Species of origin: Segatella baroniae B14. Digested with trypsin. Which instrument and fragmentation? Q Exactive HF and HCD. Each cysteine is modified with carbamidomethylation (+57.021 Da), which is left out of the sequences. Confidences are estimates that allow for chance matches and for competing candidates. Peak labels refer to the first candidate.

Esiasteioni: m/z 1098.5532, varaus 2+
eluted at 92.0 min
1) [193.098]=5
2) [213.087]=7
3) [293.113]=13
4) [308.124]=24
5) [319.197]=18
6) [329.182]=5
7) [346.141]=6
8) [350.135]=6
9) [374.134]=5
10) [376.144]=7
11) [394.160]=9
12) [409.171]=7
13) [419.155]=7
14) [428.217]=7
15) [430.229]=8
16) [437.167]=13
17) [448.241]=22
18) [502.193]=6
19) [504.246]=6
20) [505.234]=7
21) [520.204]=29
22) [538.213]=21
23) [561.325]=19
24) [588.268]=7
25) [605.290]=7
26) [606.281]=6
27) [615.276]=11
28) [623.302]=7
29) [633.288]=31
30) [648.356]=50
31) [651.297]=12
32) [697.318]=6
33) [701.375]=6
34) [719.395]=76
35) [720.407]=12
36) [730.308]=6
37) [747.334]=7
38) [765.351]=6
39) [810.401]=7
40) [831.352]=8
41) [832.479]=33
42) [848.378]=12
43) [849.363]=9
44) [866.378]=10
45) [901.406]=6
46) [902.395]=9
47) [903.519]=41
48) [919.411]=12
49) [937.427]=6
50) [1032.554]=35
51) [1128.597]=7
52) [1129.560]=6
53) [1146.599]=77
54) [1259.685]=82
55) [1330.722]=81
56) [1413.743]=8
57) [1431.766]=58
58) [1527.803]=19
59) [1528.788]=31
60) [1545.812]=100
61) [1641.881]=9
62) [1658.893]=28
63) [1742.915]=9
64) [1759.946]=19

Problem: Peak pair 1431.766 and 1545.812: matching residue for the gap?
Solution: The peaks are 114.046 apart, matching asparagine (N) with residue mass 114.043.

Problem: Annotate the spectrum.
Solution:
  319.197 y3
  448.241 y4
  561.325 y5
  648.356 y6
  719.395 y7
  832.479 y8
  903.519 y9
  1032.554 y10
  1146.599 y11
  1259.685 y12
  1330.722 y13
  1431.766 y14
  1545.812 y15
  1658.893 y16
  1759.946 y17
  308.124 b3
  437.167 b4
  538.213 b5
  651.297 b6
  937.427 b9
  430.229 y4-18
  1128.597 y11-18
  1527.803 y15-18
  1528.788 y15-17
  1641.881 y16-17
  1742.915 y17-17
  419.155 b4-18
  520.204 b5-18
  633.288 b6-18
  747.334 b7-18
  848.378 b8-18
  849.363 b8-17
  919.411 b9-18
  409.171 a4
  623.302 a6
  293.113 int(YE)
  329.182 int(TLN)
  350.135 int(GYE)
  394.160 int(YET)
  428.217 int(ALNE)

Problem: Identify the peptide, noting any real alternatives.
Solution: SGYETLNTALNEAIASLETAK [0.99]

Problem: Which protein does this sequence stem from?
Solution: Putative lipoprotein (PBR_0668, D8DZR1), residues 372 to 392.

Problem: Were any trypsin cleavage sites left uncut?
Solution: Missed sites: 0.